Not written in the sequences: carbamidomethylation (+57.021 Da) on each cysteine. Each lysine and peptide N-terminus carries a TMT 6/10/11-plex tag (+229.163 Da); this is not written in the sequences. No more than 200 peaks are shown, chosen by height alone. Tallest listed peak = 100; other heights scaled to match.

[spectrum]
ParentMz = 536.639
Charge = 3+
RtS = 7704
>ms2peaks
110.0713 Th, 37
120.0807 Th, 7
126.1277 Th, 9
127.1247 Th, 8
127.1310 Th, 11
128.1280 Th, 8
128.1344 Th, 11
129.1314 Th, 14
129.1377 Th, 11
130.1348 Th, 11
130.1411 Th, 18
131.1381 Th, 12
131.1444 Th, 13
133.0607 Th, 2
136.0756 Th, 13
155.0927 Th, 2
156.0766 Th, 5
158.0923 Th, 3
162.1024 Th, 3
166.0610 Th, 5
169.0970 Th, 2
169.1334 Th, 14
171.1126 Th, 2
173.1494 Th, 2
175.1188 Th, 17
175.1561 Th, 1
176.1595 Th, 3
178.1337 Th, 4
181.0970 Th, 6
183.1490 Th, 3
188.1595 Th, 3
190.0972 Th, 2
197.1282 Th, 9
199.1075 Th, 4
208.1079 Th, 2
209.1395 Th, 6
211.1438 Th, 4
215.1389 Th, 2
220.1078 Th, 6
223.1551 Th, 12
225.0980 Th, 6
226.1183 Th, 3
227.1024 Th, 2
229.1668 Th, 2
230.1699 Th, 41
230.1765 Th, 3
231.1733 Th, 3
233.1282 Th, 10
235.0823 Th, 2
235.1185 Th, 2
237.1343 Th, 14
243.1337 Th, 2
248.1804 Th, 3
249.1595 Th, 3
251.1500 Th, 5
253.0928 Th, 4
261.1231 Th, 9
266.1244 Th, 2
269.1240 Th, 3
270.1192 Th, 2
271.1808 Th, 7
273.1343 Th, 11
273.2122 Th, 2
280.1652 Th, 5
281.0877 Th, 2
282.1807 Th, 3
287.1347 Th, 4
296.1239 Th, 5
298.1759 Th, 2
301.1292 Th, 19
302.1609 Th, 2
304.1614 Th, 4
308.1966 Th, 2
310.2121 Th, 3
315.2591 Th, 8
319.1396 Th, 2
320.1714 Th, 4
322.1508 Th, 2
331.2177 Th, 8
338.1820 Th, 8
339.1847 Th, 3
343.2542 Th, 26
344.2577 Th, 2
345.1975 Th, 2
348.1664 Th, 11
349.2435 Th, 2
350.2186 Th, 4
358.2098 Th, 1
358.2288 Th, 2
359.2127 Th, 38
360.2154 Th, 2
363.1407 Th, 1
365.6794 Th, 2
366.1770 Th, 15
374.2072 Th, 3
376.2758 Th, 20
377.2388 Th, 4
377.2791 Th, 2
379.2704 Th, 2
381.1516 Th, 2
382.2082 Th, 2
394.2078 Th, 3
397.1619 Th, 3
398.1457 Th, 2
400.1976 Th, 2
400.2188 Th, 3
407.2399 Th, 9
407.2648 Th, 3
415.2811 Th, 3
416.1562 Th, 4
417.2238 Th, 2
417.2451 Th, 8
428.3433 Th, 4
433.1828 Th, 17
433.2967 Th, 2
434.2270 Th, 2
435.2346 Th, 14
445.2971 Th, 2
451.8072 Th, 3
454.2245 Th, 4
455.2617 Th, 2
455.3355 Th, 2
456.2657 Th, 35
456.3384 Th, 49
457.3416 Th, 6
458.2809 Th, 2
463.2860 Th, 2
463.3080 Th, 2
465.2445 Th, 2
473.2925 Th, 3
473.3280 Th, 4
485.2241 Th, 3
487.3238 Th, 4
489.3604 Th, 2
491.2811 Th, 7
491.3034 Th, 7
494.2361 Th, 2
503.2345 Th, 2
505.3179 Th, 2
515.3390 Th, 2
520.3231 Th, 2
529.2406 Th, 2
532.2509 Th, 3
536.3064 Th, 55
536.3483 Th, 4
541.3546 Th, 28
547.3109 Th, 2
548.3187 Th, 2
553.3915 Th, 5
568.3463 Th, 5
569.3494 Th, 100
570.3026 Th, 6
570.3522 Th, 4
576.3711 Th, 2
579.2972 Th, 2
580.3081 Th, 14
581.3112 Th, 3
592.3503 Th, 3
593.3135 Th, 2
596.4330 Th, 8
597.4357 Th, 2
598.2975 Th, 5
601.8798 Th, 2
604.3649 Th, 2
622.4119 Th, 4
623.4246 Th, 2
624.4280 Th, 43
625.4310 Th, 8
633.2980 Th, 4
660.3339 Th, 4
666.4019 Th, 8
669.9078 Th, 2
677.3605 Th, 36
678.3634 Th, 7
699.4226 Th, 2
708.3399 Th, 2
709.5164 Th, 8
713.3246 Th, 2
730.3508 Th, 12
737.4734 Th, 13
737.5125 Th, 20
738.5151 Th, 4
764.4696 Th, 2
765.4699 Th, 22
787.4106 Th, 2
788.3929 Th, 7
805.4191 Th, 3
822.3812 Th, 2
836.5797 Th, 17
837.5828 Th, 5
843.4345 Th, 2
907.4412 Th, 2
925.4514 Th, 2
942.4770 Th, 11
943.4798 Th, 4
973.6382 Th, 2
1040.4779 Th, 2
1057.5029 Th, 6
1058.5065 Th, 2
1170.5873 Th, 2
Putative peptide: EPIPVLPTVHYN
Est. probability: 99%
Mods: only the fixed ones | Calculated monoisotopic mass: 1606.8922 Da | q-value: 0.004 | Observed mass: 1606.895 Da
Interpreted peaks: H immonium 110.07, reporter 126.13, reporter 127.12, reporter 127.13, reporter 128.13, reporter 128.13, reporter 129.13, reporter 129.14, reporter 130.13, reporter 130.14, reporter 131.14, reporter 131.14, y1 133.06, Y immonium 136.08, intact tag 230.17, intact tag iso1 231.17, internal-PTV-H2O 280.17, y2 296.12, internal-PTV 298.18, internal-PIP 308.20, internal-IPV 310.21, internal-TVH-H2O 320.17, a1 331.22, internal-TVH 338.18, internal-TVH iso1 339.18, b1 359.21, b1 iso1 360.22, y6^2 365.68, internal-VHY 400.20, internal-PIPV 407.26, y3-NH3 416.16, y3 433.18, internal-PTVH 435.23, b2 456.27, y4 532.25, a3 541.35, b3 569.35, b3 iso1 570.35, internal-PTVHY 598.30, y5 633.30, b4 666.40, y6-NH3 713.32, y6 730.35, a5 737.47, b5 765.47, y7 843.43

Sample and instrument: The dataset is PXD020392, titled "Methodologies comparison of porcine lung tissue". The sample was obtained from Sus scrofa domesticus. Proteins were cut into peptides with trypsin. These are HCD spectra acquired on Orbitrap Fusion Lumos.